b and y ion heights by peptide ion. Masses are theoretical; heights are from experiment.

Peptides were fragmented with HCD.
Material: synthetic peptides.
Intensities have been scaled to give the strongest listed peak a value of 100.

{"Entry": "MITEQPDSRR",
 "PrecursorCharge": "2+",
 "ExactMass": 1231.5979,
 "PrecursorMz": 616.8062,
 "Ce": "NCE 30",
 "mass": [175.119, 245.132, 346.180, 379.699, 418.252, 444.220, 475.222, 494.744, 551.286, 603.281, 630.332, 758.390, 815.360, 988.481, 1058.494],
 "intensity": [87, 59, 32, 96, 100, 9, 24, 75, 43, 37, 57, 8, 23, 12, 27],
 "annotation": ["y1", "b2", "b3", "y6^2", "y3", "y7^2", "b4", "y8^2", "y9^2", "b5", "y5", "y6", "b7", "y8", "b9"]}

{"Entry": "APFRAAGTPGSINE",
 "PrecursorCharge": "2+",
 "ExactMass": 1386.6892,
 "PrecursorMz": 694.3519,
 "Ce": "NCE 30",
 "mass": [148.060, 169.097, 262.103, 375.187, 463.746, 472.267, 507.262, 543.304, 563.804, 614.341, 616.294, 620.825, 671.362, 717.341, 772.410, 926.484, 1013.516, 1072.538, 1126.600, 1219.607, 1240.643],
 "intensity": [5, 2, 60, 8, 5, 5, 15, 4, 6, 18, 72, 7, 8, 4, 100, 12, 40, 2, 46, 2, 2],
 "annotation": ["y1", "b2", "y2", "y3", "b10^2", "b4", "b11^2", "b5", "b12^2", "b6", "y6", "b13^2", "b7", "y7", "b8", "b10", "b11", "y11", "b12", "y12", "b13"]}

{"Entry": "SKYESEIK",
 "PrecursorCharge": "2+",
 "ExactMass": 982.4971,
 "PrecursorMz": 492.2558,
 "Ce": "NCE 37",
 "mass": [147.113, 216.134, 260.197, 379.198, 389.239, 448.740, 476.271, 508.240, 595.272, 605.314, 724.315, 768.377, 837.399, 896.472],
 "intensity": [48, 38, 55, 12, 5, 9, 39, 3, 4, 30, 5, 100, 1, 2],
 "annotation": ["y1", "b2", "y2", "b3", "y3", "y7^2", "y4", "b4", "b5", "y5", "b6", "y6", "b7", "y7"]}